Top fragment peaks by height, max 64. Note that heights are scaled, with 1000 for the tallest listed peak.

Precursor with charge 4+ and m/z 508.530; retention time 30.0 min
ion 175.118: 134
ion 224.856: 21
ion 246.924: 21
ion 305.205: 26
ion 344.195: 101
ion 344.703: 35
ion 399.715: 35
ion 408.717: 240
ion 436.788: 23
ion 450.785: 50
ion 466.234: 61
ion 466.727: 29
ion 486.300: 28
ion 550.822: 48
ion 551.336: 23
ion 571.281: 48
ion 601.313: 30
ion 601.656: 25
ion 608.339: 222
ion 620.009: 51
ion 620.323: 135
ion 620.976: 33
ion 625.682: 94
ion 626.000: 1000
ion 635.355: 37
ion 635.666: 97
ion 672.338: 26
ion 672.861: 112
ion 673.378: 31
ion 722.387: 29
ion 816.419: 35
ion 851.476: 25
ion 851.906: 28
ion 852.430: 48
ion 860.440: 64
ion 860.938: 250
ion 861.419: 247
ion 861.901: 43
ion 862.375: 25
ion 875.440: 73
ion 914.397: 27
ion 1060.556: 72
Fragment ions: {"y1": 175.118, "y5^2": 344.195, "y6": 816.419, "y6^2": 408.717, "y7^2": 466.234, "b2^2": 450.785, "b3^2": 486.300, "b4^2": 550.822, "b5^2": 608.339, "b6^2": 672.861, "b7^2": 722.387, "y4-NH3": 571.281, "y6-H2O^2": 399.715}
Putative peptide: (+304.21)-YK(+304.21)AEDEVQRER (99%)
Mods: a TMTpro tag on the N-terminus and a TMTpro tag on K2
Molecular formula: C75[13C]14H145N21[15N]4O28
Calculated monoisotopic mass: 2030.1042 Da
Intensity explained: 30%
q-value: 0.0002
Residues the ladder does not order: Y1-K2, Q8-E10

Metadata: Organisms in this study: Homo sapiens and Bos taurus. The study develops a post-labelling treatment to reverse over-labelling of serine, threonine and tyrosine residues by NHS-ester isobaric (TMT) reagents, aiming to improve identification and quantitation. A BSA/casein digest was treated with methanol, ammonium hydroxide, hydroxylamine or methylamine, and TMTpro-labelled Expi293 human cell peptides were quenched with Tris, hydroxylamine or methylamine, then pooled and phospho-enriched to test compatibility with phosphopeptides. Sample details: strain: Expi293; material: cell line tryptic peptides; treatment: Tris quench. For digestion, trypsin was used. Mass spectrometer: Orbitrap Ascend. Fragmentation method: HCD.